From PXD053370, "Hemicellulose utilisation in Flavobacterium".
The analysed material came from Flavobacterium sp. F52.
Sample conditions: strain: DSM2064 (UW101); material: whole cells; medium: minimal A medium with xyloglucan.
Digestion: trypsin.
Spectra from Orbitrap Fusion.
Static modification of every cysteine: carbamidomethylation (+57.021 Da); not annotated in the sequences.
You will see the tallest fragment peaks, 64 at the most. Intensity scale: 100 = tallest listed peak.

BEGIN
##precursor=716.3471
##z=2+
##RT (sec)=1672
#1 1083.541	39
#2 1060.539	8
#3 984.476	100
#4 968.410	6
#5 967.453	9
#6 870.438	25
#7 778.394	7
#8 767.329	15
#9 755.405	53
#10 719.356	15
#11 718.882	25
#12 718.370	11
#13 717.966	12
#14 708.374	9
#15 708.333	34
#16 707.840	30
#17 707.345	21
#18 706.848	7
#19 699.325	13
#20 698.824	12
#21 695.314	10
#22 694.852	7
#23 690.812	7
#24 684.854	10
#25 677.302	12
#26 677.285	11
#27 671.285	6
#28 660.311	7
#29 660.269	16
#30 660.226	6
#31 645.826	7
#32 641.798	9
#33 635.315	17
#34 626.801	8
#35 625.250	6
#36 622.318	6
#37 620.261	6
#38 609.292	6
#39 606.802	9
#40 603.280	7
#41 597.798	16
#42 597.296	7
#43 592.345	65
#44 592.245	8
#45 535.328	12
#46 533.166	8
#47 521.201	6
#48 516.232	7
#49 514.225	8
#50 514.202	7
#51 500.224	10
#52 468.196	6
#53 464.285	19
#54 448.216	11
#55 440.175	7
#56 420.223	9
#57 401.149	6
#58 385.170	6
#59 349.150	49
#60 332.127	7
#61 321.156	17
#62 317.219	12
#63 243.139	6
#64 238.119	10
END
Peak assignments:
m/z 317.219: y_3
m/z 464.285: y_4
m/z 535.328: y_5
m/z 592.345: y_6
m/z 755.405: y_7
m/z 870.438: y_8
m/z 984.476: y_9
m/z 1083.541: y_10
m/z 349.150: b_3
m/z 448.216: b_4
m/z 677.285: b_6
m/z 968.410: b_9
m/z 967.453: y_9-NH3
m/z 597.296: y_11-H2O++
m/z 597.798: y_11-NH3++
m/z 332.127: b_3-NH3
m/z 660.269: b_6-NH3
m/z 321.156: a_3
m/z 420.223: a_4
m/z 707.345: prec-H2O++
m/z 707.840: prec-NH3++
Matches:
- YGQVNDYGAFVAK (confidence 99%)
Mods: none; Molecular formula: C66H94N16O20; Intensity explained: 57%; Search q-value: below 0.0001; Observed mass: 1430.680 Da; Stretches of unproven order: Y1-Q3, V11-K13